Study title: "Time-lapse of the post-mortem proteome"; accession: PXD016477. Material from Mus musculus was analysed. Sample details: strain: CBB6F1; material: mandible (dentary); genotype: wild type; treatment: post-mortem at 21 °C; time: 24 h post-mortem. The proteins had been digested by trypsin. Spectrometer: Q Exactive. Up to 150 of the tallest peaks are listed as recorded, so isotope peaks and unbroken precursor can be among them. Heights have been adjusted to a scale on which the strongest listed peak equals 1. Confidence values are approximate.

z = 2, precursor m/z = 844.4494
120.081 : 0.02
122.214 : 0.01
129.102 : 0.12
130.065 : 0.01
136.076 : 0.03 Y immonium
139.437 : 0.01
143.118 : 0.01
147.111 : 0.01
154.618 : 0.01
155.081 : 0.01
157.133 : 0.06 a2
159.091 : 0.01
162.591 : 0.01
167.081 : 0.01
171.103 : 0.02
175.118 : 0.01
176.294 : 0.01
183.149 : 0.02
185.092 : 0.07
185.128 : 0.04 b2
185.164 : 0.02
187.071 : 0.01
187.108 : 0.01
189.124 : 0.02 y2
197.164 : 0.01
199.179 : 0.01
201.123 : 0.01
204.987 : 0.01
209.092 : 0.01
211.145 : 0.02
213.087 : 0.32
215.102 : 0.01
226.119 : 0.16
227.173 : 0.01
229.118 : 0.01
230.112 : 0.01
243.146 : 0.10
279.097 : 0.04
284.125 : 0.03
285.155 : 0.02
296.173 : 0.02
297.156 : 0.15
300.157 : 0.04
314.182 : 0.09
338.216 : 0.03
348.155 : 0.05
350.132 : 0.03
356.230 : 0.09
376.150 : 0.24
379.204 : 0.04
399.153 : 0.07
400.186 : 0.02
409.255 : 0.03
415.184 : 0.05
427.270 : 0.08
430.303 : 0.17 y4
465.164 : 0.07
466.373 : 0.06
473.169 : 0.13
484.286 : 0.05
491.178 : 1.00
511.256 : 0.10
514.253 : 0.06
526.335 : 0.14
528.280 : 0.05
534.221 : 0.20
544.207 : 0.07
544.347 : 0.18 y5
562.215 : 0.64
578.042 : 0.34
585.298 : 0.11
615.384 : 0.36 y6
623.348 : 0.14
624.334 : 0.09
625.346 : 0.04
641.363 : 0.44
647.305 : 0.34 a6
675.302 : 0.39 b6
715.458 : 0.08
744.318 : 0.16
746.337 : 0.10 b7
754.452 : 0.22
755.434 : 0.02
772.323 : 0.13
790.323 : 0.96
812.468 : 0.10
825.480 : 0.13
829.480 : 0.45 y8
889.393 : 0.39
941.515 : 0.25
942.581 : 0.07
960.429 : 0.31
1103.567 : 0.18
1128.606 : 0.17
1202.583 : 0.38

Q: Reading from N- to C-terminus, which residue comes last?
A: That is leucine or isoleucine (L/I).

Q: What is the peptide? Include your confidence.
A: LAPDYDALDVANKIGI
Est. probability: 0.99

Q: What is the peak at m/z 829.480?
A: m/z: 829.480 | Ion: y8 | Description: the last 8 residues (DVANKIGI), charge 1+

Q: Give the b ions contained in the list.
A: b2, b6 and b7.

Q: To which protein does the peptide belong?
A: Large ribosomal subunit protein uL23 (Rpl23a, P62751), residues 140 to 155.